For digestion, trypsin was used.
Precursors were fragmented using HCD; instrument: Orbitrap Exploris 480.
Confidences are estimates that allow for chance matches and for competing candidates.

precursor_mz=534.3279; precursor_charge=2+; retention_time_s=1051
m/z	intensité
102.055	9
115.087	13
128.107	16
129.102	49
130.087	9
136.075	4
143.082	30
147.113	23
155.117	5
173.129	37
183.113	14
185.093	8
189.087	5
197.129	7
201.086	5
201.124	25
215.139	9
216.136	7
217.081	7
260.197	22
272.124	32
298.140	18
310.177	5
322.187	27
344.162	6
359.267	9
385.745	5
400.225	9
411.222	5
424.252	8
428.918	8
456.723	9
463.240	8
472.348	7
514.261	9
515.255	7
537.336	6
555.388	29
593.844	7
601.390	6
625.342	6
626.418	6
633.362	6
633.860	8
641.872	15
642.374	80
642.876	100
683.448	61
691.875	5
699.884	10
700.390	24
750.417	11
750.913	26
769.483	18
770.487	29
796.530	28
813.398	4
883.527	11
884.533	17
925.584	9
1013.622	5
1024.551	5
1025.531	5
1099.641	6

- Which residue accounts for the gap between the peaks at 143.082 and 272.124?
  Gap 129.042: glutamate (E), residue mass 129.043.

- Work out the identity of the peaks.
  147.113 y1
260.197 y2
359.267 y3
555.388 y5
626.418 y6
683.448 y7
796.530 y8
143.082 b2
272.124 b3
129.102 y1-H2O
130.087 y1-NH3
115.087 a2
102.055 immonium E

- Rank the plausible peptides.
  AAEIGAPVVIK, 0.99

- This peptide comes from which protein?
  Succinate--CoA ligase [ADP-forming] subunit beta (sucC, A0A1M4TYK4, Desulfofundulus australicus), residues 35 to 45 (not unique: other genes encoding it, 1).

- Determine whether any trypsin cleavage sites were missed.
  No missed sites.

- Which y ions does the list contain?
  y1, y2, y3, y5, y6, y7 and y8.